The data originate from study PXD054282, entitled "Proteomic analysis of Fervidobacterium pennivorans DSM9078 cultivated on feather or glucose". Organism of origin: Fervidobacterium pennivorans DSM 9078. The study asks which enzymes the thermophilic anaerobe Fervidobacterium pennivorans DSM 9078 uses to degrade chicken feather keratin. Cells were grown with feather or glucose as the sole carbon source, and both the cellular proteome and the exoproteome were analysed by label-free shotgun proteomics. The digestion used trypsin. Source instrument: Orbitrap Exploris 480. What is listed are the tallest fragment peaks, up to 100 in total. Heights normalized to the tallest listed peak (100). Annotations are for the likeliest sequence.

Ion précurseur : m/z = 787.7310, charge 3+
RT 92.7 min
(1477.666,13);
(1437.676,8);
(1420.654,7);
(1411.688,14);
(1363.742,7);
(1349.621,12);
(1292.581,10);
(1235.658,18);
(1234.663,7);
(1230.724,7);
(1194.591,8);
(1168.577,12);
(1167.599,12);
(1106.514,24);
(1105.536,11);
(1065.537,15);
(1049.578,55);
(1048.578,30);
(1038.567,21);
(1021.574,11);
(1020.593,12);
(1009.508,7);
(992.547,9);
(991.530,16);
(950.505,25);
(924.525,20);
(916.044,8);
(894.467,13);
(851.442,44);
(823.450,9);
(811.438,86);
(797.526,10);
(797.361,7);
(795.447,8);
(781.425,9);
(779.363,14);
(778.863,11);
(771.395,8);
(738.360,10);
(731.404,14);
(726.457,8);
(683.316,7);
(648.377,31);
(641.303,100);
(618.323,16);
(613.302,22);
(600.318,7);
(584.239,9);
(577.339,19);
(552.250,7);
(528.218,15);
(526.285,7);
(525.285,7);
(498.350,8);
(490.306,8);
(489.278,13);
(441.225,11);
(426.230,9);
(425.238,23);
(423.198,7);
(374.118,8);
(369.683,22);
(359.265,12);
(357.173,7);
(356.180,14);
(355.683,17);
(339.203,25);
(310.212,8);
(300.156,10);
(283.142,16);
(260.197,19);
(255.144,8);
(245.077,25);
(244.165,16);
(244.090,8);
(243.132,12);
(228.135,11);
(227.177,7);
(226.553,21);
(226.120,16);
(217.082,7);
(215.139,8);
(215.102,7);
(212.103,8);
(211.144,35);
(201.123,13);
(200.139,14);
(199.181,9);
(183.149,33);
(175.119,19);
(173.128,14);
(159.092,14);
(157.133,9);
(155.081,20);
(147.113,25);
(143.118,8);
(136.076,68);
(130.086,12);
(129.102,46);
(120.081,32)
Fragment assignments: {"641.303": "b6", "811.438": "y7", "136.076": "Y immonium", "129.102": "y1-18", "851.442": "b8", "120.081": "F immonium", "648.377": "y6", "147.113": "y1", "950.505": "b9", "425.238": "internal-PLVD", "369.683": "b7(2+)", "1038.567": "y9", "924.525": "y8", "577.339": "y5", "260.197": "y2", "1065.537": "b10", "528.218": "b5", "1411.688": "y12", "1167.599": "y10", "359.265": "y3", "130.086": "y1-17", "738.360": "b7", "823.450": "a8", "426.230": "b8(2+)", "374.118": "internal-DEE", "1437.676": "b13", "1194.591": "b11", "490.306": "y4", "310.212": "internal-PLV", "423.198": "internal-HDGI", "1420.654": "b13-17"}
Top hit: FAHDGIPLVDEENIYASMVLK - 99%
Elemental formula: C107H165N25O33S
Precursor mass error: -0.4 ppm
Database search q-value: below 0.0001
Protein: Zn-dependent peptidase (Ferpe_0192, H9UA00)
Location: 246-266
Organism: Fervidobacterium pennivorans
Cleavage: one end was not made by the enzyme
Order taken from the database: F1-G5